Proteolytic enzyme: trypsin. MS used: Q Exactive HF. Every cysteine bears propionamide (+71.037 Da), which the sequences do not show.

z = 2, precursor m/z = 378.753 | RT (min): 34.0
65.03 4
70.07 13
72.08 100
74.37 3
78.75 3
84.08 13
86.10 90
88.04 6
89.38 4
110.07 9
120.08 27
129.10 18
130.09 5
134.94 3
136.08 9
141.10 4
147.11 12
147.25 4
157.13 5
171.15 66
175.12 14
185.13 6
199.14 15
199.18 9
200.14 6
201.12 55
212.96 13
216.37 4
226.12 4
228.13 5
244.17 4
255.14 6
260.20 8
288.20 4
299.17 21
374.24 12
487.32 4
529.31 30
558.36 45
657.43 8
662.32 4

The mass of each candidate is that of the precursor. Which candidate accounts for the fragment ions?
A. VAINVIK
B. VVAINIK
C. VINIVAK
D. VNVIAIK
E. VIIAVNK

B
Count of matched b and y ions: 3 for A, 8 for B, 2 for C, 3 for D and 2 for E.

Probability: 99%
Fragment matches: [(72.08, "V immonium"), (84.08, "K-NH3 immonium"), (86.10, "L/I immonium"), (129.10, "y(1)-H2O"), (130.09, "y(1)-NH3"), (147.11, "y(1)"), (157.13, "internal AI-CO"), (171.15, "a(2)"), (185.13, "internal AI"), (199.14, "b(2)"), (200.14, "internal IN-CO"), (228.13, "internal IN"), (244.17, "y(4)^2"), (260.20, "y(2)"), (299.17, "internal AIN"), (374.24, "y(3)"), (487.32, "y(4)"), (558.36, "y(5)"), (657.43, "y(6)")]